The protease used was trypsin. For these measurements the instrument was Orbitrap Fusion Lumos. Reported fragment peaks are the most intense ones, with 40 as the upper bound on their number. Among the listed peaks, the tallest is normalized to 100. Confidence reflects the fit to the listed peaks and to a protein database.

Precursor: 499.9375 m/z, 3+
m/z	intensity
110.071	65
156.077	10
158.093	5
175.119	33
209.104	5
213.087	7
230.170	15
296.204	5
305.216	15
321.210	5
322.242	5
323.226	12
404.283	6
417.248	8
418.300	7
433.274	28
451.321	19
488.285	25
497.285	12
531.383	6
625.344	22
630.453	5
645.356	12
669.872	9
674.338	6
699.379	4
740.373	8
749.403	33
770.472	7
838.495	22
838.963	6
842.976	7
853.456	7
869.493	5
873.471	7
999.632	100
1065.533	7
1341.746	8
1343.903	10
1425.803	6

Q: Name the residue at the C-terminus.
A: R, that is, arginine.

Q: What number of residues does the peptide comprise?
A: Residue count: 10.

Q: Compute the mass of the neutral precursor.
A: The neutral mass is 1496.791 Da, from (m/z − 1.00728) × 3.

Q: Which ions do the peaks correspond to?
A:
* 110.071 = H immonium
* 158.093 = y1-NH3
* 175.119 = y1
* 305.216 = intact tag
* 417.248 = y3
* 433.274 = b1
* 488.285 = y4
* 625.344 = y5
* 645.356 = b3
* 740.373 = y6
* 749.403 = precursor++
* 853.456 = y7
* 873.471 = b5
* 1065.533 = y9

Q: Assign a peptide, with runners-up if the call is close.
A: (tmtpro)-QPDLDHALER - confident